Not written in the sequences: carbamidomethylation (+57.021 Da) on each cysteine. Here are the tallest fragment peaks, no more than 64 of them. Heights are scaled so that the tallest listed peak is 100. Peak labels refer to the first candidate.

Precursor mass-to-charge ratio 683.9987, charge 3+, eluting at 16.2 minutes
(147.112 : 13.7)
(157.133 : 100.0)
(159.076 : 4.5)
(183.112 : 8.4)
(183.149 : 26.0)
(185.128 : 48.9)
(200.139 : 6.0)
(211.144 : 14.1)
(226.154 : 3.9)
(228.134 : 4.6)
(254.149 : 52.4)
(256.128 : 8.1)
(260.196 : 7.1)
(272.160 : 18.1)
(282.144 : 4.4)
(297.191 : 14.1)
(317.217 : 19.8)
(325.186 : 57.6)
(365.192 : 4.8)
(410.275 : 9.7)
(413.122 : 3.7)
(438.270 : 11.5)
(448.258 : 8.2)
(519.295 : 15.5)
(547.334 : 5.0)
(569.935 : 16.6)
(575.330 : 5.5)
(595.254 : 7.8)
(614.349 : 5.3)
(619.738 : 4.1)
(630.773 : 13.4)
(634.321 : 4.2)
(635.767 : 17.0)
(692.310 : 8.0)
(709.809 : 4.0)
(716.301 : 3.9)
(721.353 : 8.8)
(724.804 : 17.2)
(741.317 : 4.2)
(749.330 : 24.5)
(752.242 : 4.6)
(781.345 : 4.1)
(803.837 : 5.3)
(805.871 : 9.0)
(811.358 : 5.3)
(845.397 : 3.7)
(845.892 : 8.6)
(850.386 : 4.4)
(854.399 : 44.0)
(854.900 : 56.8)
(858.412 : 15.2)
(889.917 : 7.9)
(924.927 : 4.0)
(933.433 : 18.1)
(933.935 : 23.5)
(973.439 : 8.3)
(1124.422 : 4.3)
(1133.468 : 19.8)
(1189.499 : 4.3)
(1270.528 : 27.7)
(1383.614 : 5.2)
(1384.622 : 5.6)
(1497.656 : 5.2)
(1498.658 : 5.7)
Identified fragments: no ion series assigned
Top hit: none found

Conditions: Digestion was done with trypsin. MS2 spectra: HCD, acquired on Q Exactive.